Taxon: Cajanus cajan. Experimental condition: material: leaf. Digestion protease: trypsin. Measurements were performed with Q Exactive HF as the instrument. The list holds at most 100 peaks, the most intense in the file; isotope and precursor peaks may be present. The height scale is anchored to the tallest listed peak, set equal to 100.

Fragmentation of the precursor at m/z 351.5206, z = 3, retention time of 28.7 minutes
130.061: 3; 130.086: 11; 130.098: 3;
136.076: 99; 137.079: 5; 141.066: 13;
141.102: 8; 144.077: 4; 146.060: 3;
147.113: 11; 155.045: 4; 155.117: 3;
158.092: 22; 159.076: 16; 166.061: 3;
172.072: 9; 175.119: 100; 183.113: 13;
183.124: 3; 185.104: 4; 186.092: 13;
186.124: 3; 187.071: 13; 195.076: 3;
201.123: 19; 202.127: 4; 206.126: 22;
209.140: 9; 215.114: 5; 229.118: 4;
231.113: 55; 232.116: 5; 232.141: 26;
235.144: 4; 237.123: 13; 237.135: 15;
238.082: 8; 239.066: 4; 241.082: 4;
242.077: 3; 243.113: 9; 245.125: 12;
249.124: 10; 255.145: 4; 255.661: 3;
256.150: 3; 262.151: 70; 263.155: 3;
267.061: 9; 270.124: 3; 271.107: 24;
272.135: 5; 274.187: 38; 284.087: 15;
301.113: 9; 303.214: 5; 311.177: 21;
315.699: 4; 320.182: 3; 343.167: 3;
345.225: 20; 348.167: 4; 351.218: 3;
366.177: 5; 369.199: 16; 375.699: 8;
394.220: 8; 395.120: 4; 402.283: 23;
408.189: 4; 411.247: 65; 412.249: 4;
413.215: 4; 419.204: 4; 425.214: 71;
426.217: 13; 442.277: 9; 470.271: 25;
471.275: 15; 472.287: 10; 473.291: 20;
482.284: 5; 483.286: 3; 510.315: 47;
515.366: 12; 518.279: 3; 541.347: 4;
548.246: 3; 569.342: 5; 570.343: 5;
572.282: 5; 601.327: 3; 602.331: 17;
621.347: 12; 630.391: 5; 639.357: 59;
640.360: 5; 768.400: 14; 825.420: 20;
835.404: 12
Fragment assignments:
175.12 → y1 +R
274.19 → y2 +V
411.25 → y3 +H
206.13 → y3++
510.32 → y4 +V
255.66 → y4++
639.36 → y5 +E
320.18 → y5++
768.40 → y6 +E
825.42 → y7 +G
413.22 → y7++
158.09 → y1-NH3
394.22 → y3-NH3
621.35 → y5-H2O
311.18 → y5-H2O++
375.70 → y6-H2O++
301.11 → int(NGE)
348.17 → int(EVH-H2O)
366.18 → int(EVH)
412.25 → y3 isotope
640.36 → y5 isotope
Peptide matches:
  INGEEVHVR (confidence 99%)
Molecular formula: C44H73N15O15
Calculated monoisotopic mass: 1051.5411 Da
Intensity explained: 34%
Order taken from the database: I1-N2